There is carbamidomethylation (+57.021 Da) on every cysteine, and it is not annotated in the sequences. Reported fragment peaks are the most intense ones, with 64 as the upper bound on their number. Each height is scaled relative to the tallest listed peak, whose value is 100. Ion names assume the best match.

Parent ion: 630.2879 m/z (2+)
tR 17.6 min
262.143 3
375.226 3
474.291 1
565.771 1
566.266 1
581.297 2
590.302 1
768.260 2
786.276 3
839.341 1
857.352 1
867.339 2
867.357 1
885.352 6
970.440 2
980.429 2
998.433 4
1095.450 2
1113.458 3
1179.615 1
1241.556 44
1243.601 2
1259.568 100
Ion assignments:
ion	m/z
y2 +DK	262.143
y3 +L	375.226
y4 +V	474.291
y8(2+)	565.771
b5	786.276
b6 +V	885.352
b7 +L	998.433
b8 +D	1113.458
b5-18	768.260
b6-18	867.339
b7-18	980.429
b8-18	1095.450
a6	857.352
a7	970.440
precursor-98(2+)	581.297
precursor	1259.568
Best hit: ERY(ph)QEVLDK - 99%
Molecular formula: C51H83N14O21P; Error: +1.4 ppm; Matched intensity: 72%; Cleavages seen: 5 of 8; Protein: RING finger protein 214 (RNF214, Q8ND24); Protein positions: 238-246; Protein's organism: Homo sapiens

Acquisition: Sample: Homo sapiens. enzyme=trypsin.